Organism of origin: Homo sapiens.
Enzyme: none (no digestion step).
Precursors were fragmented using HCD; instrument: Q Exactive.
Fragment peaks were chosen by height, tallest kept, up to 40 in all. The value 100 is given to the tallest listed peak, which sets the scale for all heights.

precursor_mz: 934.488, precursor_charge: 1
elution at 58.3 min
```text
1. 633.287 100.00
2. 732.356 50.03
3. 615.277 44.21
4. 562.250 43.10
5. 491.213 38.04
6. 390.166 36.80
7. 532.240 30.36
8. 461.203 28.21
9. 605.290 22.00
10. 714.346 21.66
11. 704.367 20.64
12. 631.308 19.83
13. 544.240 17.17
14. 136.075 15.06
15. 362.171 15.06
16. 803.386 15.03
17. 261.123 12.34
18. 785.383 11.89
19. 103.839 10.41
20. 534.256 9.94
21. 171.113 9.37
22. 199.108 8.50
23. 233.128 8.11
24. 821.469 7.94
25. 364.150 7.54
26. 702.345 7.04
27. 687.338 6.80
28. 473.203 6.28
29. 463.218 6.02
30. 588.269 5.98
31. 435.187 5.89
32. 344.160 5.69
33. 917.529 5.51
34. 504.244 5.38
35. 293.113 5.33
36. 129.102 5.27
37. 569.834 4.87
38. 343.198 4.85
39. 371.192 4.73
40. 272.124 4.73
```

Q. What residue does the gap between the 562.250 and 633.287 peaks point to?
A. For a gap of 71.037, the match is alanine (A), with residue mass 71.037.

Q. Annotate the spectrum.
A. 633.29: b6 | 732.36: b7 | 615.28: b6-H2O | 562.25: b5 | 491.21: b4 | 390.17: PYE internal | 532.24: PYEAA internal | 461.20: PYEA internal | 605.29: a6 | 714.35: b7-H2O | 631.31: PYEAAV internal | 544.24: b5-H2O | 136.08: immonium Y | 362.17: b3 | 803.39: b8 | 261.12: PY internal | 785.38: b8-H2O | 534.26: a5 | 171.11: a2 | 199.11: b2 | 233.13: PY-CO internal | 364.15: YEA internal | 473.20: b4-H2O | 463.22: a4 | 435.19: YEAA internal | 293.11: YE internal | 371.19: EAAV internal | 272.12: EAA internal

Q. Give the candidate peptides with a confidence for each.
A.
* TPYEAAVAL, probability 0.99